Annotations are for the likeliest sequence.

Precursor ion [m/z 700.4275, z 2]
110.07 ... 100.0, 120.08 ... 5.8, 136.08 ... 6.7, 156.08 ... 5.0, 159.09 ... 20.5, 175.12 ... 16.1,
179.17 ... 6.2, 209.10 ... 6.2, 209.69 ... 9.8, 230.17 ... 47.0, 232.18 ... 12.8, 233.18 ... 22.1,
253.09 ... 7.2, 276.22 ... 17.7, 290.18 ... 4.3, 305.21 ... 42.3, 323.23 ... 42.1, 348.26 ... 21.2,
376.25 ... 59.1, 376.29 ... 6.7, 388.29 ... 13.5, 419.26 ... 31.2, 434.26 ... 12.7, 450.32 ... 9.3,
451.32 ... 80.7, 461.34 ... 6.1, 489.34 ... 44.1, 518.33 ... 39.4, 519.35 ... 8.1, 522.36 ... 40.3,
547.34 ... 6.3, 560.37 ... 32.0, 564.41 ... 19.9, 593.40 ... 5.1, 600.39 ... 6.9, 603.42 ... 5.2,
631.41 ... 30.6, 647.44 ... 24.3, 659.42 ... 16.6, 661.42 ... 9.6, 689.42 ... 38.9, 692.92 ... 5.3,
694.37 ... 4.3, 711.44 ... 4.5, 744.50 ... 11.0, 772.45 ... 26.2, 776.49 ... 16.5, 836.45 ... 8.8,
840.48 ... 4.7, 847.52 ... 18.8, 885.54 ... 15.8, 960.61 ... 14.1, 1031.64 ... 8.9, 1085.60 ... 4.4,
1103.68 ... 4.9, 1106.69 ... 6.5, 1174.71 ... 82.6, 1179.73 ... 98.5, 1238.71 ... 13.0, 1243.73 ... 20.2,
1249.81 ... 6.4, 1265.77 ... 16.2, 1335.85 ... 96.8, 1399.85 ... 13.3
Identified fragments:
  451.32 y1
  564.41 y2
  711.44 y3
  840.48 y4
  376.25 b1
  489.34 b2
  560.37 b3
  689.42 b4
  836.45 b5
  647.44 y3-CH4SO
  776.49 y4-CH4SO
  847.52 y5-CH4SO
  960.61 y6-CH4SO
  772.45 b5-CH4SO
  885.54 b6-CH4SO
  348.26 a1
  461.34 a2
  661.42 a4
  1399.85 precursor
  305.21 intact tag
Candidates:
1. [+304.2071]-ALAEM[+15.9949]LK[+304.2071] - 50%
2. [+304.2071]-AIAEM[+15.9949]LK[+304.2071] - 50%

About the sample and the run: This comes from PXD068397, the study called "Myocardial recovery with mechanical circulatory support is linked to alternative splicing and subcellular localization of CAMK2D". Sample origin: Homo sapiens. Digestion: trypsin. The data come from Q Exactive HF-X. Where isotope peaks gave a fragment's charge, it was converted to its singly charged m/z.